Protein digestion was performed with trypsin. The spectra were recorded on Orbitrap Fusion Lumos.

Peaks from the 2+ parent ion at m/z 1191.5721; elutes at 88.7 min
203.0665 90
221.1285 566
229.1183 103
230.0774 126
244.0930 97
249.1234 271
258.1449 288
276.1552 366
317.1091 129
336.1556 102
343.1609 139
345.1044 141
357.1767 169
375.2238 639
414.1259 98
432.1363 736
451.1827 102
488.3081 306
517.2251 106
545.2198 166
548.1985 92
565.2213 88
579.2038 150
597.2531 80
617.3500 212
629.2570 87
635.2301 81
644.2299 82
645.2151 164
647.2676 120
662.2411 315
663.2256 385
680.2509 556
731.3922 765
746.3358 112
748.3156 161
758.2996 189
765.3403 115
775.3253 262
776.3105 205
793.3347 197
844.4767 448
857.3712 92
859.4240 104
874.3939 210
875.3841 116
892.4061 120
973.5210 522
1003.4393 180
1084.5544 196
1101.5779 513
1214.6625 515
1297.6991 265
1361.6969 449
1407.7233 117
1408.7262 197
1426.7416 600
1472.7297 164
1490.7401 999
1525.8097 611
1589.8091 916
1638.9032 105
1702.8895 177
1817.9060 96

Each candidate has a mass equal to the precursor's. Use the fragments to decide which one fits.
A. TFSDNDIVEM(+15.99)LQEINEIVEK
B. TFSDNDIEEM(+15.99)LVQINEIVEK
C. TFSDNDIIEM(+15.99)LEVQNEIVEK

A, peptide TFSDNDIVEM(+15.99)LQEINEIVEK. Totals of matched b and y ions: 21 for A, 15 for B and 14 for C.

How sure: 99%
Peak labels: {"203.07": "internal SD", "221.13": "a_2", "229.12": "internal DI", "230.08": "internal DN", "244.09": "internal NE", "249.12": "b_2", "258.14": "y_2-H2O", "276.16": "y_2", "317.11": "internal SDN", "336.16": "b_3", "343.16": "internal NDI", "345.10": "internal DND", "357.18": "internal EIN", "375.22": "y_3", "432.14": "internal SDND", "451.18": "b_4", "488.31": "y_4", "548.20": "b_5-NH3", "565.22": "b_5", "617.35": "y_5", "662.24": "b_6-H2O", "663.23": "b_6-NH3", "680.25": "b_6", "731.39": "y_6", "765.34": "a_7", "775.33": "b_7-H2O", "776.31": "b_7-NH3", "793.33": "b_7", "844.48": "y_7", "874.39": "b_8-H2O", "875.38": "b_8-NH3", "892.41": "b_8", "973.52": "y_8", "1003.44": "b_9-H2O", "1084.55": "y_9-NH3", "1101.58": "y_9", "1214.66": "y_10", "1297.70": "y_11-CH4SO", "1361.70": "y_11", "1426.74": "y_12-CH4SO", "1472.73": "y_12-H2O", "1490.74": "y_12", "1525.81": "y_13-CH4SO", "1589.81": "y_13", "1638.90": "y_14-CH4SO", "1702.89": "y_14", "1817.91": "y_15"}